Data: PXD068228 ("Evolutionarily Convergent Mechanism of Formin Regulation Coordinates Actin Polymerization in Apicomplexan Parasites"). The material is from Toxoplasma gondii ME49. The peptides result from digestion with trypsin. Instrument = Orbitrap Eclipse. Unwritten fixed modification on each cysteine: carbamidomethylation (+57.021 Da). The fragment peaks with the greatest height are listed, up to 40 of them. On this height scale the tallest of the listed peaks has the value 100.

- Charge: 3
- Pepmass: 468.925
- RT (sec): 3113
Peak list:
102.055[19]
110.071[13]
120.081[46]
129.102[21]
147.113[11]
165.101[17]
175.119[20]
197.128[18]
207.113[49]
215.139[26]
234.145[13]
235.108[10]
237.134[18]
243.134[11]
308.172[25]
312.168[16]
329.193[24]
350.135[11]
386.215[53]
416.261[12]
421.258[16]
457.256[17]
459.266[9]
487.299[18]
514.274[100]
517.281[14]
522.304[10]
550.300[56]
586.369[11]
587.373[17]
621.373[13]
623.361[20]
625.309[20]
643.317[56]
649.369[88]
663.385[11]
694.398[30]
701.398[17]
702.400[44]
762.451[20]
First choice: VHALEVLEGAGPGR
P(correct): 99%
Chemical formula: C61H101N19O19; Theoretical neutral mass: 1403.7521 Da; Bond coverage: 11 of 13; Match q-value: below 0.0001; Source protein: Glycosyl transferase (TGME49_318730, A0A125YMZ8); Species: Toxoplasma gondii; Observed mass: 1403.753 Da
Annotated peaks: 102.06 imm. E | 110.07 imm. H | 165.10 y3++ | 175.12 y1 | 215.14 int(LE-CO) | 237.13 b2 | 243.13 int(LE) | 308.17 b3 | 312.17 y3-NH3 | 329.19 y3 | 386.22 y4 | 421.26 b4 | 457.26 y5 | 514.27 y6 | 522.30 a5 | 550.30 b5 | 621.37 a6 | 625.31 y7-H2O | 643.32 y7 | 649.37 b6 | 762.45 b7